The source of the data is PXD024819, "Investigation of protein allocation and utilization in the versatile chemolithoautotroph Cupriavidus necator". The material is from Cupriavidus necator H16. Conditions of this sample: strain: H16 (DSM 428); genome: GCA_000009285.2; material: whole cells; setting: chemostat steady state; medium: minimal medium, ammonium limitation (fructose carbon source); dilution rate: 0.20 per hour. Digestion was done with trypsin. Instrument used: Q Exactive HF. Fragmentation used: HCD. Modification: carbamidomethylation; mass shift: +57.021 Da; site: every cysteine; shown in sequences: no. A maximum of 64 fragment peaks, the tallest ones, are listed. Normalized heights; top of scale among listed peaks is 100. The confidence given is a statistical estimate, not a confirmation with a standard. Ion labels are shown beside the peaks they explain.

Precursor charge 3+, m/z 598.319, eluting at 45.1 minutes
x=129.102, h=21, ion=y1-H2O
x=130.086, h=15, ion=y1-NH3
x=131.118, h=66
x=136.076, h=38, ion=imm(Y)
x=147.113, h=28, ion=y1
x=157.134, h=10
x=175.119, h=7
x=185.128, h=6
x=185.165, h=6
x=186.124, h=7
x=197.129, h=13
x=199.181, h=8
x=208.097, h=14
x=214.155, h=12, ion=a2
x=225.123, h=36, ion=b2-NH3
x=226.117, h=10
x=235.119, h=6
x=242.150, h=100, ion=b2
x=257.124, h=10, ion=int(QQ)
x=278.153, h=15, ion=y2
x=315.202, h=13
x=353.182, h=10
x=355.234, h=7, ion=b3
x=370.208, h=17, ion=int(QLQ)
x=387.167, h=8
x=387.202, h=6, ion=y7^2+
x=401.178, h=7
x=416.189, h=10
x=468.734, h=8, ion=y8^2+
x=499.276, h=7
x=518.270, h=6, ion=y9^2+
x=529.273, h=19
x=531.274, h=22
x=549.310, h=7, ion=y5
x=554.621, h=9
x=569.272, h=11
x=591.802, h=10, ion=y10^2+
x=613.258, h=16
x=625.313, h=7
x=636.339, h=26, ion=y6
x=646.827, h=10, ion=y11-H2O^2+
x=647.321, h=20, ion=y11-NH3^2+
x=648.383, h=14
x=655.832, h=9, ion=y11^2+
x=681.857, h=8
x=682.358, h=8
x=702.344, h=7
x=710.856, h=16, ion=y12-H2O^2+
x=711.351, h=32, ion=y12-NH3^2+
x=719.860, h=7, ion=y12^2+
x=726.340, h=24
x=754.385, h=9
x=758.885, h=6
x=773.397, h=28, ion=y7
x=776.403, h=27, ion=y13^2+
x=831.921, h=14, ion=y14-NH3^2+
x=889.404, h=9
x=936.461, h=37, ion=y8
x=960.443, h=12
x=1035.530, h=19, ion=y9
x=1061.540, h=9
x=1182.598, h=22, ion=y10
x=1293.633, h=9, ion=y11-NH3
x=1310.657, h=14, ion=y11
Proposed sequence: LQLQQFVYHSGTLMK
ID confidence: very high, 99%
Other contenders: none found
PTMs: none
Elemental formula: C82H129N21O22S
Theoretical neutral mass: 1791.9342 Da
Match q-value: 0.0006